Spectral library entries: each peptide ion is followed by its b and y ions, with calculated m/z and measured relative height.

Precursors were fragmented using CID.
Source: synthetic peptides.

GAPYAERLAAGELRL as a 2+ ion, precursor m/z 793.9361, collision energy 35
288.203   21% (y_2) | 401.287   58% (y_3) | 499.809   29% (y_9++) | 500.764   4% (b_10++) | 530.330   4% (y_4) | 587.351   12% (y_5) | 589.262   4% (b_6) | 599.849   8% (y_11++)
658.388   17% (y_6) | 728.389   83% (b_14++) | 729.425   54% (y_7) | 745.363   12% (b_7) | 765.425   4% (y_14++) | 842.509   21% (y_8) | 858.447   8% (b_8) | 929.484   17% (b_9)
998.611   4% (y_9) | 1000.521   12% (b_10) | 1057.542   8% (b_11) | 1186.585   100% (b_12) | 1299.669   8% (b_13)

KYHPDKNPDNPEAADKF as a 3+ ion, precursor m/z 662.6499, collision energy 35
292.166   8% (b_2) | 294.181   8% (y_2) | 385.203   2% (b_6++) | 389.193   6% (y_7++) | 409.208   3% (y_3) | 429.224   24% (b_3) | 442.225   4% (b_7++) | 480.245   3% (y_4)
490.751   1% (b_8++) | 526.277   1% (b_4) | 548.265   28% (b_9++) | 551.282   9% (y_5) | 552.254   17% (y_10++) | 605.286   17% (b_10++) | 609.275   3% (y_11++) | 641.304   8% (b_5)
653.812   2% (b_11++) | 673.323   7% (y_12++) | 680.325   2% (y_6) | 718.334   13% (b_12++) | 753.852   16% (b_13++) | 769.399   6% (b_6) | 777.378   32% (y_7) | 779.363   56% (y_14++)
789.371   20% (b_14++) | 846.884   100% (b_15++) | 847.892   52% (y_15++) | 883.442   5% (b_7) | 891.421   25% (y_8) | 910.932   30% (b_16++) | 929.424   23% (y_16++) | 1006.448   2% (y_9)
1095.522   5% (b_9) | 1103.500   10% (y_10) | 1209.565   4% (b_10) | 1217.543   3% (y_11)

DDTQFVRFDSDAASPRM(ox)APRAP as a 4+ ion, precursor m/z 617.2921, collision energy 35
231.061   3% (b_2) | 332.109   3% (b_3) | 419.212   4% (y_12+++) | 431.706   3% (b_7++) | 440.262   1% (y_4) | 448.223   3% (y_13+++) | 456.248   4% (y_8++) | 460.167   2% (b_4)
486.565   2% (y_14+++) | 499.764   13% (y_9++) | 505.241   1% (b_8++) | 535.282   30% (y_10++) | 562.754   9% (b_9++) | 570.801   17% (y_11++) | 587.621   82% (y_16+++) | 606.270   3% (b_10++)
607.236   4% (b_5) | 620.644   4% (y_17+++) | 628.314   19% (y_12++) | 663.784   17% (b_11++) | 669.667   100% (y_18+++) | 671.830   41% (y_13++) | 676.302   1% (b_18+++) | 699.302   10% (b_12++)
706.304   15% (b_6) | 712.353   46% (y_19+++) | 729.344   12% (y_14++) | 734.821   5% (b_13++) | 746.036   34% (y_20+++) | 778.337   2% (b_14++) | 784.366   6% (b_21+++) | 802.878   16% (y_15++)
862.405   3% (b_7)

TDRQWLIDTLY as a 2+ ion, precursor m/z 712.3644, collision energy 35
295.165   11% (y_2) | 373.183   2% (b_3) | 396.213   3% (y_3) | 400.706   2% (b_6++) | 457.248   2% (b_7++) | 501.242   9% (b_4) | 511.240   20% (y_4) | 514.762   4% (b_8++)
565.285   70% (b_9++) | 604.327   21% (y_9++) | 621.828   100% (b_10++) | 624.324   12% (y_5) | 661.841   3% (y_10++) | 687.321   9% (b_5) | 737.408   3% (y_6) | 800.405   19% (b_6)
913.489   71% (b_7) | 923.487   3% (y_7) | 1028.516   12% (b_8) | 1129.564   19% (b_9) | 1242.648   4% (b_10)

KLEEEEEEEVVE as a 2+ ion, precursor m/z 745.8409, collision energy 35
247.129   12% (y_2) | 346.197   2% (y_3) | 371.229   3% (b_3) | 475.240   3% (y_4) | 500.271   5% (b_4) | 573.246   7% (b_9++) | 604.282   2% (y_5) | 622.780   92% (b_10++)
629.314   6% (b_5) | 672.314   100% (b_11++) | 733.325   2% (y_6) | 758.357   3% (b_6) | 862.368   2% (y_7) | 887.399   4% (b_7) | 1016.442   5% (b_8) | 1145.484   15% (b_9)
1244.553   49% (b_10) | 1343.621   6% (b_11)

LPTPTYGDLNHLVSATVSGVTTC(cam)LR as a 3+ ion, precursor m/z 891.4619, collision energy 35
288.203   5% (y_2) | 312.192   5% (b_3) | 448.234   16% (y_3) | 547.287   3% (y_10++) | 549.281   30% (y_4) | 582.806   3% (y_11++) | 605.299   36% (b_11++) | 626.322   5% (y_12++)
650.329   52% (y_5) | 661.841   64% (b_12++) | 673.356   16% (b_6) | 711.375   62% (b_13++) | 730.377   3% (b_7) | 732.398   12% (y_14++) | 749.397   31% (y_6) | 754.891   16% (b_14++)
790.409   30% (b_15++) | 800.927   6% (y_15++) | 806.419   100% (y_7) | 840.933   34% (b_16++) | 845.404   19% (b_8) | 914.491   4% (y_17++) | 933.983   26% (b_18++) | 958.488   3% (b_9)
962.494   12% (b_19++) | 972.004   6% (y_18++) | 992.519   48% (y_9) | 1000.515   5% (y_19++) | 1012.028   35% (b_20++) | 1062.552   21% (b_21++) | 1072.531   8% (b_10) | 1082.047   6% (y_20++)
1093.567   49% (y_10) | 1113.076   23% (b_22++) | 1132.571   3% (y_21++) | 1164.604   22% (y_11) | 1181.097   43% (y_22++) | 1193.091   22% (b_23++) | 1209.590   6% (b_11) | 1249.633   34% (b_24++)
1251.636   57% (y_12) | 1280.147   5% (y_24++) | 1322.674   3% (b_12) | 1350.705   26% (y_13) | 1421.742   5% (b_13) | 1463.789   1% (y_14) | 1600.848   1% (y_15)

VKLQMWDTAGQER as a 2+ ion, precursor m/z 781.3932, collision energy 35
228.171   5% (b_2) | 304.162   3% (y_2) | 331.167   1% (y_6++) | 341.255   10% (b_3) | 432.220   5% (y_3) | 451.234   3% (b_7++) | 469.313   5% (b_4) | 481.720   1% (y_8++)
489.242   28% (y_4) | 501.758   5% (b_8++) | 547.240   1% (y_9++) | 560.279   20% (y_5) | 565.787   3% (b_10++) | 600.354   15% (b_5) | 611.269   2% (y_10++) | 629.816   1% (b_11++)
661.326   100% (y_6) | 667.812   9% (y_11++) | 694.337   6% (b_12++) | 731.859   42% (y_12++) | 776.353   14% (y_7) | 786.433   2% (b_6) | 901.460   48% (b_7) | 962.433   94% (y_8)
1002.508   8% (b_8) | 1073.545   12% (b_9) | 1093.473   81% (y_9) | 1130.566   3% (b_10) | 1221.532   44% (y_10) | 1258.625   5% (b_11) | 1334.616   73% (y_11) | 1387.667   9% (b_12)

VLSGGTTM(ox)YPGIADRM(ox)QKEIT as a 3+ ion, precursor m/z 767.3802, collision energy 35
300.192   1% (b_3) | 461.245   2% (y_7++) | 554.277   1% (y_9++) | 687.856   4% (y_12++) | 842.905   8% (y_14++) | 893.429   16% (y_15++) | 943.953   9% (y_16++) | 969.974   1% (b_18++)
972.464   12% (y_17++) | 1000.974   23% (y_18++) | 1034.495   1% (b_19++) | 1036.509   4% (y_8) | 1044.490   100% (y_19++) | 1101.032   2% (y_20++)